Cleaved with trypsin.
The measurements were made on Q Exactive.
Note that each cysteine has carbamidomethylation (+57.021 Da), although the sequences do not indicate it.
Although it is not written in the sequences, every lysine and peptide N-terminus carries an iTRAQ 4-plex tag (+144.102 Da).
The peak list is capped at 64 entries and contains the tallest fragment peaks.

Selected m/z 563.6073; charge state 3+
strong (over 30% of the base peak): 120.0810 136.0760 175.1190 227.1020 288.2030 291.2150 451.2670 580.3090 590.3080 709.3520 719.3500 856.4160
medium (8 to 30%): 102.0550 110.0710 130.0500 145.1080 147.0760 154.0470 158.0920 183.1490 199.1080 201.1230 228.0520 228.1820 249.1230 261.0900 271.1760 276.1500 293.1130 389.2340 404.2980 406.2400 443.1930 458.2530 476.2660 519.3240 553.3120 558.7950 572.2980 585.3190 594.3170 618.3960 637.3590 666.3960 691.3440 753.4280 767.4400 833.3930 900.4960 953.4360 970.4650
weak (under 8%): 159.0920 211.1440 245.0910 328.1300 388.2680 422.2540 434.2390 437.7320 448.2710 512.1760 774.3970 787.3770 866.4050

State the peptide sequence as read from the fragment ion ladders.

Converting the precursor at m/z 563.6073 (3+) to neutral mass gives 1687.800 Da.

y series, read from the C-terminus, beginning at water plus a proton (19.018):
y1 175.1190: +156.1012 = R
y2 288.2030: +113.0840 = L/I
y3 451.2670: +163.0640 = Y
y4 580.3090: +129.0420 = E
y5 709.3520: +129.0430 = E
y6 856.4160: +147.0640 = F
y7 970.4650: +114.0490 = N
Step from the final y ion to the whole peptide (MH+): 718.34 = a gap, left open

b ions read from the N-terminal end; the starting point is a proton (1.007):
b1 276.1500: +275.1427 = M with the terminal +144.10
b2 389.2340: +113.0840 = L/I
b3 476.2660: +87.0320 = S
b4 590.3080: +114.0420 = N
b5 719.3500: +129.0420 = E
b6 833.3930: +114.0430 = N

matched_peptide = MLSNENFEEYLR; calculated_mass = 1687.800 Da. The masses do not tell L from I, so that choice is not read from the ladders.

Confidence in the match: 99%
Peak identities: 175.1190 = y1, 288.2030 = y2, 451.2670 = y3, 580.3090 = y4, 709.3520 = y5, 856.4160 = y6, 970.4650 = y7, 276.1500 = b1, 389.2340 = b2, 476.2660 = b3, 590.3080 = b4, 719.3500 = b5, 833.3930 = b6, 158.0920 = y1-NH3, 271.1760 = y2-NH3, 434.2390 = y3-NH3, 691.3440 = y5-H2O, 953.4360 = y7-NH3, 458.2530 = b3-H2O, 572.2980 = b4-H2O, 448.2710 = a3, 201.1230 = internal LS, 293.1130 = internal EY, 102.0550 = imm(E), 120.0810 = imm(F), 136.0760 = imm(Y), 145.1080 = cleaved tag